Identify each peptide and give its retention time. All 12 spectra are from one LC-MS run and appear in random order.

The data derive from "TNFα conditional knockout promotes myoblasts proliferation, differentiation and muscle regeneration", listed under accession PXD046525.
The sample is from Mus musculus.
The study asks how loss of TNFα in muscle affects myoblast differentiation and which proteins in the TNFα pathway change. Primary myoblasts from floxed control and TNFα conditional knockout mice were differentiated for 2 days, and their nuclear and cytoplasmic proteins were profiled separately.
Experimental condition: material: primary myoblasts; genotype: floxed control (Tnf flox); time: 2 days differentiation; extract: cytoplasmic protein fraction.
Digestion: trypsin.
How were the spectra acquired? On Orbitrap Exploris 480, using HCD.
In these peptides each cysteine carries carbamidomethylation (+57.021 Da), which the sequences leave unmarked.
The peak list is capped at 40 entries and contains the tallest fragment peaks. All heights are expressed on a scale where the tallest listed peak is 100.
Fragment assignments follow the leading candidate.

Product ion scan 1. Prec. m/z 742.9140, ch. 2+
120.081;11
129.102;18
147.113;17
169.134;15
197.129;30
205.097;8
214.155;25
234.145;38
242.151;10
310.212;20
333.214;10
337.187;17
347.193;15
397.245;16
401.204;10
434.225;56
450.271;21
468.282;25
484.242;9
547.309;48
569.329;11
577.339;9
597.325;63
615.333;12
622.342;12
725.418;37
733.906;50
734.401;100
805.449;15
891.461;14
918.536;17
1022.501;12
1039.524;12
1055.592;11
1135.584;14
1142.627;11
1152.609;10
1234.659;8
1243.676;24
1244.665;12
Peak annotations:
147.113 → y1 +K
234.145 → y2 +S
333.214 → y3 +V
577.339 → y5 +ML
805.449 → y7 +LD
918.536 → y8 +L
1055.592 → y9 +H
1142.627 → y10 +S
1243.676 → y11 +T
622.342 → y11^2
242.151 → b2 +QI
1039.524 → b9
1152.609 → b10 +L
129.102 → y1-H2O
891.461 → b8-NH3
1022.501 → b9-NH3
1135.584 → b10-NH3
1234.659 → b11-NH3
214.155 → a2
733.906 → precursor-H2O^2
734.401 → precursor-NH3^2
Proposed peptide: QITSHLLDMLVSK - 0.99
Eluted at 73.0 min

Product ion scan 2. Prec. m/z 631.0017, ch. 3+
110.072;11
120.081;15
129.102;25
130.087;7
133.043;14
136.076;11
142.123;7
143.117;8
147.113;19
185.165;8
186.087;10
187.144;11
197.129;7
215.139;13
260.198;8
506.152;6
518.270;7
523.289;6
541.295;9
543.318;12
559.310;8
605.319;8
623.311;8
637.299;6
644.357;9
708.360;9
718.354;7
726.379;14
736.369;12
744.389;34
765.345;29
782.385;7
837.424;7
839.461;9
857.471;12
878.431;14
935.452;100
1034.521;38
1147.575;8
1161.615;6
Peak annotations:
147.113 → y1 +K
260.198 → y2 +I
605.319 → y5 +SEE
765.345 → y6 +C
878.431 → y7 +L
935.452 → y8 +G
1034.521 → y9 +V
215.139 → b2 +LT
559.310 → b6
744.389 → b8 +GQ
857.471 → b9 +I
129.102 → y1-H2O
130.087 → y1-NH3
197.129 → b2-H2O
541.295 → b6-H2O
726.379 → b8-H2O
839.461 → b9-H2O
187.144 → a2
186.087 → internal GQ
133.043 → imm C(cam)
Proposed peptide: LTASSVGQIVGLCSEEIK - 0.99
Eluted at 69.2 min

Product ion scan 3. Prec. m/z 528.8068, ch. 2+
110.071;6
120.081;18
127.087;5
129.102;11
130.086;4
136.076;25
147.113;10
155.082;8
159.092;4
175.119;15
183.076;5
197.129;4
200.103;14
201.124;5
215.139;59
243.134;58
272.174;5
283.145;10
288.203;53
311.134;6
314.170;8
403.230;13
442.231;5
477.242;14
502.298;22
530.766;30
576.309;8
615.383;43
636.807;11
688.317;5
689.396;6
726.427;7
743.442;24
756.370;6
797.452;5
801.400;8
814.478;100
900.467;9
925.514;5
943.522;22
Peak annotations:
175.119 → y1 +R
288.203 → y2 +L
403.230 → y3 +D
502.298 → y4 +V
615.383 → y5 +L
743.442 → y6 +Q
814.478 → y7 +A
943.522 → y8 +E
243.134 → b2 +LE
314.170 → b3 +A
442.231 → b4 +Q
797.452 → y7-NH3
925.514 → y8-H2O
215.139 → a2
200.103 → internal AQ
Proposed peptide: LEAQLVDLR - 0.99
Eluted at 49.6 min

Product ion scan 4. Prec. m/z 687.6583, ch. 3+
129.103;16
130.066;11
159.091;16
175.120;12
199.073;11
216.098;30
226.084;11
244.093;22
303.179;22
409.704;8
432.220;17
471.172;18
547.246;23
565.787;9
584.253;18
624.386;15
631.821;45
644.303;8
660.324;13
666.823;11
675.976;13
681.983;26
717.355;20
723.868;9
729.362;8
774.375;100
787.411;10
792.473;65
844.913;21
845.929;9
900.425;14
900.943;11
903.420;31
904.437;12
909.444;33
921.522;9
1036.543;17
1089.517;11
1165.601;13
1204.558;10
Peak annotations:
175.120 → y1 +R
303.179 → y2 +Q
432.220 → y3 +E
547.246 → y4 +D
660.324 → y5 +L
717.355 → y6 +G
774.375 → y7 +G
903.420 → y8 +E
1089.517 → y9 +W
666.823 → y11^2 +KD
787.411 → y13^2 +KL
844.913 → y14^2 +D
909.444 → y15^2 +E
244.093 → b2 +NE
644.303 → b10^2
900.425 → y15-H2O^2
226.084 → b2-H2O
216.098 → a2
681.983 → precursor-NH3^3
159.091 → imm W
Proposed peptide: NEEDKLKDWEGGLDEQR - 0.99
Probably co-isolated: LPEDEPAPAAPLR, charge 2, m/z 688.37; its peaks: y6 624.386, y8 792.473, y9 921.522, y10 1036.543
Eluted at 37.5 min

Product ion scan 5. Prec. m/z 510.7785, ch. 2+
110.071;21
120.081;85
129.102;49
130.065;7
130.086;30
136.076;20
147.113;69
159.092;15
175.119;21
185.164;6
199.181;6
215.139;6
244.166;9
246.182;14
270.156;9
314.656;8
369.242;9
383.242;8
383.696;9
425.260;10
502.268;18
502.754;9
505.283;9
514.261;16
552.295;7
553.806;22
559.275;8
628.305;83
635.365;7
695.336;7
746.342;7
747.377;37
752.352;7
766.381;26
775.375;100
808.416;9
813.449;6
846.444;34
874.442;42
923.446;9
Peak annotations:
147.113 → y1 +K
246.182 → y2 +V
514.261 → b4
628.305 → b5 +N
314.656 → b5^2
775.375 → b6 +F
874.442 → b7 +V
129.102 → y1-H2O
130.086 → y1-NH3
846.444 → y7-H2O
747.377 → a6
502.268 → precursor-NH3^2
120.081 → imm F
Proposed peptide: RDLENFVK - 0.99
Eluted at 23.8 min

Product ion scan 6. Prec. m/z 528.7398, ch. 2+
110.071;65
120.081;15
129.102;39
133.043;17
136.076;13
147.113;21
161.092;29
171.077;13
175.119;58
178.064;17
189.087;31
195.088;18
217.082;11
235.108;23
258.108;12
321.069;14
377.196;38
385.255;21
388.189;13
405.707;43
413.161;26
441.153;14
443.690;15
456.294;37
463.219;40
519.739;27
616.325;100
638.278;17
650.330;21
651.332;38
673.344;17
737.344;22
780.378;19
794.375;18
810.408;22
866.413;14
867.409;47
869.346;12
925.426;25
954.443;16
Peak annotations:
175.119 → y1 +R
385.255 → y3 +PL
456.294 → y4 +A
616.325 → y5 +C
377.196 → y6^2 +H
810.408 → y7 +G
405.707 → y7^2
925.426 → y8 +D
463.219 → y8^2
441.153 → b4
413.161 → a4
519.739 → precursor-H2O^2
195.088 → internal GH
110.071 → imm H
133.043 → imm C(cam)
Proposed peptide: MDGHCAPLR - 0.99
Eluted at 10.7 min

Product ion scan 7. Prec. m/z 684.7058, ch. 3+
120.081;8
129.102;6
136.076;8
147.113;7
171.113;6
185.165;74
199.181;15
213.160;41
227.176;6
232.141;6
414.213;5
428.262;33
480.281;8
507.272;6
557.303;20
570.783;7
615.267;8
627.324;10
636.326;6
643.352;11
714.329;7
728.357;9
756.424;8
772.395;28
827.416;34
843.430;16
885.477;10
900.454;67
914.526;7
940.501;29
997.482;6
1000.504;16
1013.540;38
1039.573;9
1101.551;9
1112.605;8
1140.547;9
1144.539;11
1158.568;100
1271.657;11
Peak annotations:
232.141 → y2 +GR
428.262 → y4 +PV
557.303 → y5 +E
772.395 → y7 +SQ
843.430 → y8 +A
900.454 → y9 +G
1013.540 → y10 +L
507.272 → y10^2
1112.605 → y11 +V
213.160 → b2 +VI
827.416 → b7
940.501 → b8 +L
1039.573 → b9 +V
185.165 → a2
171.113 → internal LG
199.181 → internal II-CO
227.176 → internal II
Proposed peptide: VIIEDEQLVLGASQEPVGR - 0.99
Eluted at 68.0 min

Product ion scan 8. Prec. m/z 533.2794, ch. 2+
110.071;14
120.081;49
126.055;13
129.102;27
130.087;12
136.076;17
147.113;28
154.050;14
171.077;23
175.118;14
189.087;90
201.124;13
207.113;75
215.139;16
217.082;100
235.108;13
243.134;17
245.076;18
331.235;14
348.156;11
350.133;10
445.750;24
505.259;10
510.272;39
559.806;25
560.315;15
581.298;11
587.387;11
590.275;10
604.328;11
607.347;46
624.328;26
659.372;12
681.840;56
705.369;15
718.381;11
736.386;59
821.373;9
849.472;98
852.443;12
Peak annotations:
147.113 → y1 +K
331.235 → y3 +AL
607.347 → y5 +FE
736.386 → y6 +E
849.472 → y7 +L
217.082 → b2 +SE
129.102 → y1-H2O
130.087 → y1-NH3
718.381 → y6-H2O
189.087 → a2
215.139 → internal EL-CO
243.134 → internal EL
348.156 → internal FEA
120.081 → imm F
Proposed peptide: SELEFEALK - 0.99
Eluted at 50.0 min

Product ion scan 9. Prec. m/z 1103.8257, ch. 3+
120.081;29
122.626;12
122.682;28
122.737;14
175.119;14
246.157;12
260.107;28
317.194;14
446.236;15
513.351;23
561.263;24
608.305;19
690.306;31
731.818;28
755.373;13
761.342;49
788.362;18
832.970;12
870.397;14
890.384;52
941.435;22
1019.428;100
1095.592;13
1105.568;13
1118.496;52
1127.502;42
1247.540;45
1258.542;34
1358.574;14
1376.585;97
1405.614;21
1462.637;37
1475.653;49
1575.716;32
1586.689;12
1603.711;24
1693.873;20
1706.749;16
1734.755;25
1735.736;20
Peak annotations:
175.119 → y1 +R
246.157 → y2 +A
317.194 → y3 +A
446.236 → y4 +E
561.263 → y5 +D
690.306 → y6 +E
761.342 → y7 +A
890.384 → y8 +E
1019.428 → y9 +E
1118.496 → y10 +V
1247.540 → y11 +E
1376.585 → y12 +E
1475.653 → y13 +V
1603.711 → y14 +Q
1734.755 → y15 +M
608.305 → b5
755.373 → b6 +F
870.397 → b7 +D
941.435 → b8 +A
1127.502 → b10 +GE
1258.542 → b11 +M
1405.614 → b12 +F
1462.637 → b13 +G
731.818 → b13^2
1575.716 → b14 +I
788.362 → b14^2
1706.749 → b15 +M
1358.574 → y12-H2O
1586.689 → y14-NH3
260.107 → internal MQ
120.081 → imm F
Proposed peptide: LEHEVFDAGEMFGIMQVEEVEEAEDEAAR - 0.99
Eluted at 86.0 min

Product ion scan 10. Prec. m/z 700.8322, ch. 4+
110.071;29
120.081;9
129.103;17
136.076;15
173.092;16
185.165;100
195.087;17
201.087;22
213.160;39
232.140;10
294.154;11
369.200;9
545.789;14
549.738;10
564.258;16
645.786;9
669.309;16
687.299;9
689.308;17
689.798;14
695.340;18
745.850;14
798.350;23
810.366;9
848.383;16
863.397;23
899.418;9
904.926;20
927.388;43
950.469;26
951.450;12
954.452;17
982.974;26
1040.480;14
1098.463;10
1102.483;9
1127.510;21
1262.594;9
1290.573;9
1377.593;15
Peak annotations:
232.140 → y2 +GR
369.200 → y3 +H
669.309 → y6 +GNE
798.350 → y7 +E
927.388 → y8 +E
1040.480 → y9 +I
1127.510 → y10 +S
564.258 → y10^2
1290.573 → y11 +Y
645.786 → y11^2
1377.593 → y12 +S
689.308 → y12^2
745.850 → y13^2 +L
810.366 → y14^2 +E
951.450 → y17^2 +PNA
863.397 → y24^3
213.160 → b2 +VI
185.165 → a2
173.092 → internal AE-CO
195.087 → internal HG
201.087 → internal AE
110.071 → imm H
136.076 → imm Y
Proposed peptide: VIAADKDEGPNAELSYSIEEGNEHGR - 0.99
Eluted at 36.8 min

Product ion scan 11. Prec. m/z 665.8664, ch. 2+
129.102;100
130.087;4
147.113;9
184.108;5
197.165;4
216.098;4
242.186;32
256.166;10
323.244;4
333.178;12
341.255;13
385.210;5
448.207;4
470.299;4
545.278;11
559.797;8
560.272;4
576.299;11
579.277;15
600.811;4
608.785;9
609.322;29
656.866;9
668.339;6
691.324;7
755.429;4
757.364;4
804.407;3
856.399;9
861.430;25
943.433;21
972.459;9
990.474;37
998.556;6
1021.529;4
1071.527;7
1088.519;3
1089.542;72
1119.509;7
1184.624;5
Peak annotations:
147.113 → y1 +K
333.178 → y3 +GE
448.207 → y4 +D
576.299 → y5 +K
691.324 → y6 +D
804.407 → y7 +L
861.430 → y8 +G
990.474 → y9 +E
1089.542 → y10 +V
545.278 → y10^2
609.322 → y11^2 +K
242.186 → b2 +LK
341.255 → b3 +V
470.299 → b4 +E
755.429 → b7 +GLD
998.556 → b9 +KD
1184.624 → b11 +GE
129.102 → y1-H2O
130.087 → y1-NH3
972.459 → y9-H2O
1071.527 → y10-H2O
600.811 → y11-NH3^2
323.244 → b3-H2O
Proposed peptide: LKVEGLDKDGEK - 0.99
Eluted at 13.5 min

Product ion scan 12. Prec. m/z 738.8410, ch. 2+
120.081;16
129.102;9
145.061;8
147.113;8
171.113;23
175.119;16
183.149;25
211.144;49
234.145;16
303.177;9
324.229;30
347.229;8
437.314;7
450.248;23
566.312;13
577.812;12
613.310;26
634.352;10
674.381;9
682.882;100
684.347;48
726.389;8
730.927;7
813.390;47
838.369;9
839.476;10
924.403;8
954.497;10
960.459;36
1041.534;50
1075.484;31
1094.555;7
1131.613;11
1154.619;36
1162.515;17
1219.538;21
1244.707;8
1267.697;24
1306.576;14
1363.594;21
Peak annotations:
175.119 → y1 +R
303.177 → y2 +Q
450.248 → y3 +F
613.310 → y4 +Y
684.347 → y5 +A
813.390 → y6 +E
960.459 → y7 +F
1075.484 → y8 +D
1162.515 → y9 +S
1219.538 → y10 +G
1306.576 → y11 +S
1363.594 → y12 +G
171.113 → b2 +LG
145.061 → internal GS
120.081 → imm F
Proposed peptide: LGSGSDFEAYFQR - 0.99
Probably co-isolated: IPLLSDLNHQISK, charge 2, m/z 739.42; its peaks: y1 147.113, b2 211.144, y2 234.145, b3 324.229, y3 347.229, b4 437.314, y6 726.389, y7 839.476, y8 954.497, y9 1041.534, b10 1131.613, y10 1154.619, b11 1244.707, y11 1267.697
Eluted at 59.5 min